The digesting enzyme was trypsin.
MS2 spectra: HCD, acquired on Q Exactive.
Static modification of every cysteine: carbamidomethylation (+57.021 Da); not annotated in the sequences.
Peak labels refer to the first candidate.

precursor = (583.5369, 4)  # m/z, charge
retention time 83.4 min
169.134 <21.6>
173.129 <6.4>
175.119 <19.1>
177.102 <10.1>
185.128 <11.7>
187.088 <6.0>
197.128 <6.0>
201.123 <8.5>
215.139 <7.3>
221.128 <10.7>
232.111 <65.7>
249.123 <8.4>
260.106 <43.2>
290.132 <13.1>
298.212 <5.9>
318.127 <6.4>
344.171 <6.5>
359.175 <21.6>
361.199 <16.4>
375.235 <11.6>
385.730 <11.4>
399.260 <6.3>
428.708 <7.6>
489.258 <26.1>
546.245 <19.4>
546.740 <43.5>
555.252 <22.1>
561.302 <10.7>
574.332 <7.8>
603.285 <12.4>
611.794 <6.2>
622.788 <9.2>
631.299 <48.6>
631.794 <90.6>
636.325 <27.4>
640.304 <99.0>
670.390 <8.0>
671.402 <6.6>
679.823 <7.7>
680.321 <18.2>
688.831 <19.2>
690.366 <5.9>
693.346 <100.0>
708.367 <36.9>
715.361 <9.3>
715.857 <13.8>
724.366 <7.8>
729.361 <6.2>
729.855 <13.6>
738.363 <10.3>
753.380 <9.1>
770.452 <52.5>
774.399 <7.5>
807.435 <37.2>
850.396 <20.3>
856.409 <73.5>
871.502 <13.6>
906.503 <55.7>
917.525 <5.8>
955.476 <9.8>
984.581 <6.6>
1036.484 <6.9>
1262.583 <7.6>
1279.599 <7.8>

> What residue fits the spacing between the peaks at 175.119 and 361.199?
It works out to 186.080, which fits tryptophan (W) (residue mass 186.079).

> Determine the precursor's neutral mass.
Computed: 2330.118 Da. Method: (m/z − 1.00728) × 4.

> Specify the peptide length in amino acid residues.
Peptide length = 20 residues.

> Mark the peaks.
{"175.119": "y1 +R", "361.199": "y2 +W", "489.258": "y3 +Q", "636.325": "y4 +F", "693.346": "y5 +G", "856.409": "y6 +Y", "428.708": "y6++", "955.476": "y7 +V", "555.252": "b10++", "611.794": "b11++ +L", "1279.599": "b12 +G", "640.304": "b12++", "688.831": "b13++ +P", "738.363": "b14++ +V", "344.171": "y2-NH3", "546.245": "b10-H2O++", "546.740": "b10-NH3++", "603.285": "b11-NH3++", "1262.583": "b12-NH3", "631.299": "b12-H2O++", "631.794": "b12-NH3++", "679.823": "b13-H2O++", "680.321": "b13-NH3++", "729.361": "b14-H2O++", "729.855": "b14-NH3++", "169.134": "int(PV-CO)", "173.129": "int(LS-CO)", "197.128": "int(PV)", "201.123": "int(LS)"}

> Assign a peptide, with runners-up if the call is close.
QGLSHREEGDLGPVYGFQWR (confidence 0.99)

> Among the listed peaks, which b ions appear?
b10, b11, b12, b13 and b14.

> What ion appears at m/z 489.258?
For m/z 489.258, the assignment is y3: the last 3 residues (QWR), charge 1+.

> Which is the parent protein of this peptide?
Thymidylate synthase (NEMVEDRAFT_v1g227987, A7RH38), residues 114 to 133.